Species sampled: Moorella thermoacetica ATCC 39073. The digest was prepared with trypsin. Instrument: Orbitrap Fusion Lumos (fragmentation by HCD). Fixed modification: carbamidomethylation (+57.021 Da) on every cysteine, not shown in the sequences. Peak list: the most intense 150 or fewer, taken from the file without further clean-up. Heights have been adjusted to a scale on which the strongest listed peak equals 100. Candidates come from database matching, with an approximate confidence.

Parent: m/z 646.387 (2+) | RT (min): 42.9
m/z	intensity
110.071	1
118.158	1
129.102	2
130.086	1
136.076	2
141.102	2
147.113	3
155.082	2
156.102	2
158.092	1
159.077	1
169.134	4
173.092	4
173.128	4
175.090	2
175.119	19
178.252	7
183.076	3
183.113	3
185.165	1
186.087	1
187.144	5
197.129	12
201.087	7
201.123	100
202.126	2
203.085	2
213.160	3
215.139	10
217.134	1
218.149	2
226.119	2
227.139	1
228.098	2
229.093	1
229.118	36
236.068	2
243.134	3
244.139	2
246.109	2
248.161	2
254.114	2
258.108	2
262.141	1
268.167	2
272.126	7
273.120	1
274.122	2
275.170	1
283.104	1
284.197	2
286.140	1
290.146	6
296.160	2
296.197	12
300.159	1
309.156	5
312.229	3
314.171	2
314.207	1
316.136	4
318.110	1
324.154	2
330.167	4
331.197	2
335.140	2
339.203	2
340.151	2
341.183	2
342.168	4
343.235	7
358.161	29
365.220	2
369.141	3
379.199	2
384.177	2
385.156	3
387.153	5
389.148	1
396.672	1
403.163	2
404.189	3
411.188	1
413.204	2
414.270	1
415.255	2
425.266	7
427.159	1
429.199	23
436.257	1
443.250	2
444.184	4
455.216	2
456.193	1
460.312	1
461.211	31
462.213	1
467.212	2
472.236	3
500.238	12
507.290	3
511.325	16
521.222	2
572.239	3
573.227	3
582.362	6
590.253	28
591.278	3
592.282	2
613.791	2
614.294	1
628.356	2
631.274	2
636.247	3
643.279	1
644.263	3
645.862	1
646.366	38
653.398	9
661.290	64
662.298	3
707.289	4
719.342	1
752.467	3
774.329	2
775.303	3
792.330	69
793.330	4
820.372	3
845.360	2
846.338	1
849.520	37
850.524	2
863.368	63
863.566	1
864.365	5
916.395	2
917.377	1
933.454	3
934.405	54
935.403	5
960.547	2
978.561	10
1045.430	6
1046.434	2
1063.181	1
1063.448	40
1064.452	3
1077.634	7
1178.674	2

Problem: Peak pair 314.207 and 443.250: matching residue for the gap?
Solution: Taking the difference yields 129.043, in agreement with glutamate (E), residue mass 129.043.

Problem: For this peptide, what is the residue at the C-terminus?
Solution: Lysine (K)

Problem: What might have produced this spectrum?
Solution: {"ITVEPVAAPAPVK": "99%"}

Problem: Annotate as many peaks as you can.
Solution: 129.102: y1-H2O, 130.086: y1-NH3, 147.113: y1, 187.144: a2, 197.129: b2-H2O, 215.139: b2, 296.197: b3-H2O, 314.207: b3, 343.235: y3, 414.270: y4, 415.255: a4, 425.266: y9++, 443.250: b4, 511.325: y5, 582.362: y6, 653.398: y7, 752.467: y8, 849.520: y9, 850.524: y9 isotope, 960.547: y10-H2O, 978.561: y10, 1077.634: y11, 1178.674: y12
Apparently also in the isolation window: DIEAAMAEGNDR (2+, m/z 646.28): 175.119: y1, 229.118: b2, 290.146: y2, 358.161: b3, 404.189: y3, 429.199: b4, 461.211: y4, 500.238: b5, 590.253: y5, 631.274: b6, 661.290: y6, 792.330: y7, 863.368: y8, 934.405: y9, 1063.448: y10